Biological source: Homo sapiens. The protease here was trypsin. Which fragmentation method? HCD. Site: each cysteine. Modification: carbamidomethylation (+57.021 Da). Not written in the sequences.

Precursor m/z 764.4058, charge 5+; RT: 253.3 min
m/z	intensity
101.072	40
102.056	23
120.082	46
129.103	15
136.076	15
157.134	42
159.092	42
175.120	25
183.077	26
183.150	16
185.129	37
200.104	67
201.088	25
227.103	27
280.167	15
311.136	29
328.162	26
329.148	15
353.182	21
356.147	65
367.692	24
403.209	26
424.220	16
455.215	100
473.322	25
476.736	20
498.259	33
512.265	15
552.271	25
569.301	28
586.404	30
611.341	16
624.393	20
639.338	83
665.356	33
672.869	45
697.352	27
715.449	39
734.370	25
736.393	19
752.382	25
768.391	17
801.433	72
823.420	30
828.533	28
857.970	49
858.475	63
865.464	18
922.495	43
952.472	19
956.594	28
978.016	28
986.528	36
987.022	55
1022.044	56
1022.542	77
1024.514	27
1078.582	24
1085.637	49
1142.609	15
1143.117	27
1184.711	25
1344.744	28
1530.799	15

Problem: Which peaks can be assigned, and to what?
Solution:
- 175.120: y1
- 473.322: y4
- 586.404: y5
- 715.449: y6
- 828.533: y7
- 956.594: y8
- 1085.637: y9
- 1184.711: y10
- 1344.744: y11
- 672.869: y11 2+
- 1530.799: y12
- 801.433: y13 2+
- 857.970: y14 2+
- 922.495: y15 2+
- 986.528: y16 2+
- 1022.044: y17 2+
- 1078.582: y18 2+
- 1142.609: y19 2+
- 185.129: b2
- 639.338: b6
- 736.393: b7
- 978.016: y16-NH3 2+
- 157.134: a2
- 611.341: a6
- 183.077: AE-H2O internal
- 200.104: AQ internal
- 201.088: AE internal
- 227.103: PE internal
- 311.136: EAQ-H2O internal
- 328.162: QAQ internal
- 329.148: EAQ internal
- 356.147: PEE internal
- 455.215: PEEV internal
- 498.259: PLSAE internal
- 552.271: PEEVP internal
- 665.356: PEEVPL internal
- 101.072: Imm-Q
- 102.056: Imm-E
- 159.092: Imm-W
- 858.475: y14 2+ isotope
- 987.022: y16 2+ isotope
- 1022.542: y17 2+ isotope
- 1143.117: y19 2+ isotope

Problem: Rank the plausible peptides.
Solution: LAPEEVPLSAEAQAQQLAQELAWCVEQLELGLKR
Reliability: 0.99
Not ruled out: none

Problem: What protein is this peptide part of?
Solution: UPF0488 protein C8orf33 (C8orf33, Q9H7E9), residues 94 to 127.

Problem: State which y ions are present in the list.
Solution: y1, y4, y5, y6, y7, y8, y9, y10, y11, y12, y13, y14, y15, y16, y17, y18 and y19.

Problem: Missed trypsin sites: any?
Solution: Cleavage did not occur after K33; the total is 1.